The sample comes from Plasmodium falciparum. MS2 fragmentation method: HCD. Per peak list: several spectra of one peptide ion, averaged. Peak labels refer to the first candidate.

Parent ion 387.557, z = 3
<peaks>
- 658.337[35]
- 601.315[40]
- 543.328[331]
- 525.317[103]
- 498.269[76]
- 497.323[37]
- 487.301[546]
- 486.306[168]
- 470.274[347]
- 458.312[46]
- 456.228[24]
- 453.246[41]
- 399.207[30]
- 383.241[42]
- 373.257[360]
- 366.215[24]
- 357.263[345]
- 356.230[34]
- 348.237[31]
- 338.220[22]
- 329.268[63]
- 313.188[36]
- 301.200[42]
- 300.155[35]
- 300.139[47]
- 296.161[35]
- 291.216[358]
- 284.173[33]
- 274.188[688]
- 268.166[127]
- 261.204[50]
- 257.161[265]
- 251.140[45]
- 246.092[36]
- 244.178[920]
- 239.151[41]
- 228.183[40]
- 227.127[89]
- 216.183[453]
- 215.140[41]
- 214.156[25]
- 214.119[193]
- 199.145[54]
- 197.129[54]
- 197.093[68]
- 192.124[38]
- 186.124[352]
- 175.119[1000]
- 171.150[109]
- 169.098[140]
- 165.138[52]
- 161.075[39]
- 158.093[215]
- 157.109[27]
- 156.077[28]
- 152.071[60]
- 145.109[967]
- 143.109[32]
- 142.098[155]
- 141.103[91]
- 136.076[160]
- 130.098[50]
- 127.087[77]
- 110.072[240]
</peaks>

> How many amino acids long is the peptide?
9 residues.

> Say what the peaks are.
  175.119 y1+
  274.188 y2+
  373.257 y3+
  487.301 y4+
  244.178 b1+
  357.263 b2+
  486.306 b3+
  543.328 b4+
  157.109 y1-H2O+
  158.093 y1-NH3+
  257.161 y2-NH3+
  356.230 y3-NH3+
  470.274 y4-NH3+
  601.315 y5-NH3+
  658.337 y6-NH3+
  525.317 b4-H2O+
  216.183 a1+
  329.268 a2+
  458.312 a3+
  171.150 int VV-CO
  186.124 int NV-CO
  199.145 int VV
  214.119 int NV
  246.092 int MN
  300.155 int IEG
  313.188 int NVV
  145.109 cleaved tag

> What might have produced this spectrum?
* (+144.10)-VIEGMNVVR 0.99

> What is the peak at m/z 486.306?
Ion: b3+. m/z: 486.306. Corresponds to the first 3 residues (VIE), charge 1+.

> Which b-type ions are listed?
b1, b2, b3 and b4.

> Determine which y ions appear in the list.
y1, y2, y3 and y4.